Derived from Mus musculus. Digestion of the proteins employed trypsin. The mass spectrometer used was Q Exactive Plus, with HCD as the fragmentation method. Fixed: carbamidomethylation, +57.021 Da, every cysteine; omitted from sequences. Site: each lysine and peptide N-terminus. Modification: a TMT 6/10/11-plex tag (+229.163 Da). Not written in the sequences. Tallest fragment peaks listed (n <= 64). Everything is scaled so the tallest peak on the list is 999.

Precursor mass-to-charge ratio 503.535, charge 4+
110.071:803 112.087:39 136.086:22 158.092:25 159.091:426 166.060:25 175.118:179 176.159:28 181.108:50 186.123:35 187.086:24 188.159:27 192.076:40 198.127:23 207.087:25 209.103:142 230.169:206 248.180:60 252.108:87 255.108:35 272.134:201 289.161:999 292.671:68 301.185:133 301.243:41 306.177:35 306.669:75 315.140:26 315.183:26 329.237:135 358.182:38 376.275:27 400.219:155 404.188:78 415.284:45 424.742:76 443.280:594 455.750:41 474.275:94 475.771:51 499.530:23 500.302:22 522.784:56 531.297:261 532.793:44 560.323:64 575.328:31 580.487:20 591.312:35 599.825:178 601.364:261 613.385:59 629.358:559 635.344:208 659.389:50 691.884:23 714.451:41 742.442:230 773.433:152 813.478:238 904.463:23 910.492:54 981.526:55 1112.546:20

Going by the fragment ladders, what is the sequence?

The precursor is at m/z 503.535, its charge is 4+, and its neutral mass is 2010.111 Da.

y-ion series, C-terminus onward, starting at 19.018 (water plus a proton):
y1 175.118: +156.100 = R
y2 289.161: +114.043 = N
y3 404.188: +115.027 = D
Remaining mass between the last y ion and MH+: 1606.93 = a stretch of undetermined residues

Take a proton (1.007) as the start and read the b series from the N-terminus:
b1 329.237: +328.230 = V with the terminal +229.16
b2 443.280: +114.043 = N
b3 629.358: +186.078 = W
b4 742.442: +113.084 = L/I
b5 813.478: +71.036 = A

The complement of y 404.188 lies 794.46 from b 813.478: a stretch of undetermined residues

Reading, N- to C-terminus: VNWLA[794.46 Da]DNR (unresolved stretches are given as masses). Read L as L or I.

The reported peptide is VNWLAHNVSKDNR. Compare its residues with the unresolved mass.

794.46 = HNVSK[TMT6plex] (calculated 794.460)
Total: 2010.116 Da calculated, 2010.111 Da from the precursor.

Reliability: 99%
Peak labels:
175.12 → y1 +R
289.16 → y2 +N
404.19 → y3 +D
424.74 → y5^2+ +SK
474.28 → y6^2+ +V
531.30 → y7^2+ +N
599.83 → y8^2+ +H
400.22 → y8^3+
635.34 → y9^2+ +A
691.88 → y10^2+ +L
329.24 → b1 +V
443.28 → b2 +N
629.36 → b3 +W
742.44 → b4 +L
813.48 → b5 +A
475.77 → b6^2+ +H
532.79 → b7^2+ +N
158.09 → y1-NH3
272.13 → y2-NH3
522.78 → y7-NH3^2+
591.31 → y8-NH3^2+
910.49 → b12-NH3^2+
301.24 → a1
415.28 → a2
601.36 → a3
714.45 → a4
181.11 → AH-CO internal
209.10 → AH internal
252.11 → HN internal
560.32 → SKD internal
659.39 → VSKD internal
110.07 → imm(H)
112.09 → imm(R-NH3)
159.09 → imm(W)
230.17 → tag ion